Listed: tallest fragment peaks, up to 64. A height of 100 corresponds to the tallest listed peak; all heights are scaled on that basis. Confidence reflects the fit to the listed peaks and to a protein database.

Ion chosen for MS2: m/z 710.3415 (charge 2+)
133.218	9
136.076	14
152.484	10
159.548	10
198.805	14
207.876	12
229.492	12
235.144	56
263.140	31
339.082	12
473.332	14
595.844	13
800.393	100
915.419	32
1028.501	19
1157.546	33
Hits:
#1 YVEIDPDNGEIR (highly likely, 90%)
Chemical formula: C61H94N16O23; Monoisotopic mass: 1418.6678 Da; Share of listed intensity explained: 73%; Backbone bonds with an ion: 4 of 11; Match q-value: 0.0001; Protein's organism: Ferrimicrobium acidiphilum; Order not shown by the fragments: Y1-V2, P6-R12
Marked peaks: 800.39 y7 | 915.42 y8 | 1028.50 y9 | 1157.55 y10 | 263.14 b2 | 235.14 a2 | 136.08 immonium Y

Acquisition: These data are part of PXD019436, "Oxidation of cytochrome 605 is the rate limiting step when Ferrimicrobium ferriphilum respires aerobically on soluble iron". The sample derives from Ferrimicrobium acidiphilum DSM 19497. Digestion: trypsin. The measurements used Orbitrap Fusion as the mass spectrometer and HCD for fragmentation.